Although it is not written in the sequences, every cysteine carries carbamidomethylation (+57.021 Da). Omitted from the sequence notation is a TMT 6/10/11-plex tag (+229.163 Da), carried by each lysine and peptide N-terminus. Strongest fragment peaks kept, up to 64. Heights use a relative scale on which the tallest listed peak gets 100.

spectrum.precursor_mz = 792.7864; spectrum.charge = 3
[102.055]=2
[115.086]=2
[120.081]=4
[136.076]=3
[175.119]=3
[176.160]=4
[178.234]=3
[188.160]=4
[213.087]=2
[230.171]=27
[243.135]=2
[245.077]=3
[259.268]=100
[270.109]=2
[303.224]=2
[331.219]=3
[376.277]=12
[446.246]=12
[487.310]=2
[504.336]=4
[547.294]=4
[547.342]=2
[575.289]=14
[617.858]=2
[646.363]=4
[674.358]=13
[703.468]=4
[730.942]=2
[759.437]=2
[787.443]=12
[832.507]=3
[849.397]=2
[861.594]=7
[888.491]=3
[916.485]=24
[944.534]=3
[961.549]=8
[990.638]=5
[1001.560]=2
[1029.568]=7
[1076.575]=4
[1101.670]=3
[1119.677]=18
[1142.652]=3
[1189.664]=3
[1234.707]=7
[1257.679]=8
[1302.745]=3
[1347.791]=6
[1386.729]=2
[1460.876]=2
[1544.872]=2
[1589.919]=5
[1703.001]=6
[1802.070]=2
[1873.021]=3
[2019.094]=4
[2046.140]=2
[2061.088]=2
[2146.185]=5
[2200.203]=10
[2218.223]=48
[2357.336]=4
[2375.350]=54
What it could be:
#1 TDEVLEIIDEEKQK - 99%
Modified residues: only the fixed ones; Monoisotopic mass: 2375.3404 Da; Share of listed intensity explained: 43%; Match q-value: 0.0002; Source protein: Putative acetyltransferase YjbC (yjbC, O31601); Position in protein: 172-185; Measured neutral mass: 2375.337 Da
Peak labels: 376.277 = y1, 504.336 = y2, 861.594 = y3, 990.638 = y4, 1119.677 = y5, 1234.707 = y6, 617.858 = y6^2, 1347.791 = y7, 1460.876 = y8, 730.942 = y8^2, 1589.919 = y9, 1703.001 = y10, 1802.070 = y11, 2046.140 = y13, 331.219 = b1, 446.246 = b2, 575.289 = b3, 674.358 = b4, 787.443 = b5, 916.485 = b6, 1029.568 = b7, 1142.652 = b8, 1257.679 = b9, 1386.729 = b10, 1873.021 = b12, 487.310 = y2-17, 1101.670 = y5-18, 303.224 = a1, 547.294 = a3, 646.363 = a4, 888.491 = a6, 102.055 = imm. E, 230.171 = whole tag

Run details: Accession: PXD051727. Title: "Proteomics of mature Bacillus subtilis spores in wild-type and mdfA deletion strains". The sample was obtained from Bacillus subtilis PY79. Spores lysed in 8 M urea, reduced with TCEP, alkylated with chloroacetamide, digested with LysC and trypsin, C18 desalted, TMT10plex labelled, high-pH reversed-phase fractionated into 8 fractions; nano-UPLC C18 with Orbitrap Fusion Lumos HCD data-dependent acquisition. Recorded for this sample: strain: PY79; material: mature spores; extract: high pH reversed-phase peptide fraction; fraction: 1. Proteins were subjected to digestion with trypsin.